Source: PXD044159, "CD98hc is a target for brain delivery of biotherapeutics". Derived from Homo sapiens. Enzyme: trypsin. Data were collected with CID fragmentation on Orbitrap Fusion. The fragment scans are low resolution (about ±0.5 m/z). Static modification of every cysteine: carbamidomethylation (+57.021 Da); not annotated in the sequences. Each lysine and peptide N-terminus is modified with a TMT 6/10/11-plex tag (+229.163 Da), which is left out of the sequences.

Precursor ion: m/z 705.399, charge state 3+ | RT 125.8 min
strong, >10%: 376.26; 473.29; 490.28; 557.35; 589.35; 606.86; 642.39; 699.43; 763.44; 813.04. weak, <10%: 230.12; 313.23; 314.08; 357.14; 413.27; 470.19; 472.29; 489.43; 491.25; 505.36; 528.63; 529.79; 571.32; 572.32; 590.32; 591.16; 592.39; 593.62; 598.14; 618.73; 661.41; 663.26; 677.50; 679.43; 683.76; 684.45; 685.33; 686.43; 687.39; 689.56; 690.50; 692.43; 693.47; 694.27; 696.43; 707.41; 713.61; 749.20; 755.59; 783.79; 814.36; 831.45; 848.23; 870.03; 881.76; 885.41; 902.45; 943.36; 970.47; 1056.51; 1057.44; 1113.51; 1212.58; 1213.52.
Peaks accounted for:
y(1) +K 376.26
y(2) +N 490.28
y(3) +V 589.35
y(5) +EL 831.45
y(6) +A 902.45
b(6) 943.36
b(7) +I 1056.51
b(8) +G 1113.51
b(8)++ 557.35
b(9) +V 1212.58
b(9)++ 606.86
b(10)++ +A 642.39
b(12)++ +EL 763.44
b(13)++ +V 813.04
b(14)++ +N 870.03
y(3)-H2O 571.32
y(3)-NH3 572.32
y(4)-H2O 684.45
b(2) or y(2)-NH3 473.29
parent-H2O+++ 699.43
y(2) 13C 491.25
y(3) 13C 590.32
b(7) 13C 1057.44
b(9) 13C 1213.52
Candidates:
#1 NENQEVIGVAELVNK: 99%
Elemental formula: C86[13C]8H158N22[15N]2O30
Matched intensity: 80%
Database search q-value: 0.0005
Organism: Homo sapiens
Neutral mass: 2113.175 Da
Order not shown by the fragments: N1-V6, E11-L12